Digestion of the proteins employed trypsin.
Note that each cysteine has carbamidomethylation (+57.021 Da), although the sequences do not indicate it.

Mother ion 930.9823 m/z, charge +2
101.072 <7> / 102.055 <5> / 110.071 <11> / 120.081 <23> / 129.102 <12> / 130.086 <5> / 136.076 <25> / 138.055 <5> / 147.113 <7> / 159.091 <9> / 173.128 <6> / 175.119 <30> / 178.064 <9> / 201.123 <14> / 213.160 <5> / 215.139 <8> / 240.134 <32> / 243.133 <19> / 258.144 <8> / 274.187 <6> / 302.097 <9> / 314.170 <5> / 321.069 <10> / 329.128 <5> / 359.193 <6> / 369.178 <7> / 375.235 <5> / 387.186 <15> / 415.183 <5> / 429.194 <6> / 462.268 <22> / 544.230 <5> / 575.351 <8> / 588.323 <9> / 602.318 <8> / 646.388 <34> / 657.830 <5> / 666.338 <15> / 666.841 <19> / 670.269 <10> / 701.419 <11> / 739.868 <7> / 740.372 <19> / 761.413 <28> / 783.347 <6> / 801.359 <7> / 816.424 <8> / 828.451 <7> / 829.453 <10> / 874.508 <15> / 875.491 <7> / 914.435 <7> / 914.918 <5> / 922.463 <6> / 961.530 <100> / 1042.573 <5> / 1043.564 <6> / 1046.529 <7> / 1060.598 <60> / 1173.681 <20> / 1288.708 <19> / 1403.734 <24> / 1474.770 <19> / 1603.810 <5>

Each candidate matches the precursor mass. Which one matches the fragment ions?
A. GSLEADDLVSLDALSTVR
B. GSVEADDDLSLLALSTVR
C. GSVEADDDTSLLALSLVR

(A)
Matched fragment ions of the b and y series: 17 for A, 6 for B and 2 for C.

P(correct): 99%
What each peak is: Imm-E = 102.055 | int(SL-CO) = 173.128 | y1 = 175.119 | int(SL) = 201.123 | int(LV) = 213.160 | int(LE-CO) = 215.139 | b3-H2O = 240.134 | int(LE) = 243.133 | b3 = 258.144 | y2 = 274.187 | int(ADD) = 302.097 | int(LEA) = 314.170 | a4 = 359.193 | b4-H2O = 369.178 | y3 = 375.235 | b4 = 387.186 | int(ADDL) = 415.183 | int(LEAD) = 429.194 | y4 = 462.268 | y5 = 575.351 | y6 = 646.388 | b7-H2O = 670.269 | y7 = 761.413 | b8-H2O = 783.347 | b8 = 801.359 | precursor-NH3^2 = 922.463 | y9 = 961.530 | y10-NH3 = 1043.564 | y10 = 1060.598 | y11 = 1173.681 | y12 = 1288.708 | y13 = 1403.734 | y14 = 1474.770 | y15 = 1603.810